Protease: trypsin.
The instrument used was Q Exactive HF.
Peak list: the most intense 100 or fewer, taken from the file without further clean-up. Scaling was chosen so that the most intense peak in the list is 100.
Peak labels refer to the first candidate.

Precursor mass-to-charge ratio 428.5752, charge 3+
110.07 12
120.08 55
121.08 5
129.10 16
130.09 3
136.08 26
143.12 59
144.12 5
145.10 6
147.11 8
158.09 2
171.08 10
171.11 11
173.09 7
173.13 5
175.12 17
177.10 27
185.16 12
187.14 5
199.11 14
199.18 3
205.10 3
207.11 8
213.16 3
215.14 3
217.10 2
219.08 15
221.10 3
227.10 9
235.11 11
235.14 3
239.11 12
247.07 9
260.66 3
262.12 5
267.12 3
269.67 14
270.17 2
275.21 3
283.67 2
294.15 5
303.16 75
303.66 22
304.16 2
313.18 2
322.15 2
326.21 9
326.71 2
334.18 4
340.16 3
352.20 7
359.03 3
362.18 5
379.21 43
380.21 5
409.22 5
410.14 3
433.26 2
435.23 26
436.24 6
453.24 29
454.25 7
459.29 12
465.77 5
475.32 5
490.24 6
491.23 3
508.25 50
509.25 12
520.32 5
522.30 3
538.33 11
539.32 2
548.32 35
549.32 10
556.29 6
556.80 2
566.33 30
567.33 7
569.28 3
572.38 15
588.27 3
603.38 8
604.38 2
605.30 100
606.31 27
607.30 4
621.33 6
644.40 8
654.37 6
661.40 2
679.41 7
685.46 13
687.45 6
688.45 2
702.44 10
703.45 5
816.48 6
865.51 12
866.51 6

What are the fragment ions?
175.12 = y_1 | 379.21 = y_3 | 508.25 = y_4 | 605.30 = y_5 | 303.16 = y_5(2+) | 215.14 = b_2 | 352.20 = b_3 | 453.24 = b_4 | 566.33 = b_5 | 283.67 = b_5(2+) | 679.41 = b_6 | 158.09 = y_1-NH3 | 362.18 = y_3-NH3 | 490.24 = y_4-H2O | 588.27 = y_5-NH3 | 294.15 = y_5-H2O(2+) | 334.18 = b_3-H2O | 435.23 = b_4-H2O | 548.32 = b_5-H2O | 661.40 = b_6-H2O | 187.14 = a_2 | 538.33 = a_5 | 177.10 = int GF-CO | 199.11 = int PE-CO | 205.10 = int GF | 221.10 = int TH-H2O | 227.10 = int PE | 239.11 = int TH | 322.15 = int THT-H2O | 340.16 = int THT | 110.07 = immonium H | 120.08 = immonium F | 121.08 = immonium F M+1 | 303.66 = y_5(2+) M+1 | 304.16 = y_5(2+) M+2 | 380.21 = y_3 M+1 | 436.24 = b_4-H2O M+1 | 454.25 = b_4 M+1 | 509.25 = y_4 M+1 | 549.32 = b_5-H2O M+1 | 567.33 = b_5 M+1 | 606.31 = y_5 M+1

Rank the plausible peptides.
1. ITHTLIPEGFR, probability 0.99

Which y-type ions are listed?
y1, y3, y4 and y5.

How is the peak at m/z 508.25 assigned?
The peak at m/z 508.25 belongs to y_4, i.e. the last 4 residues (EGFR), charge 1+.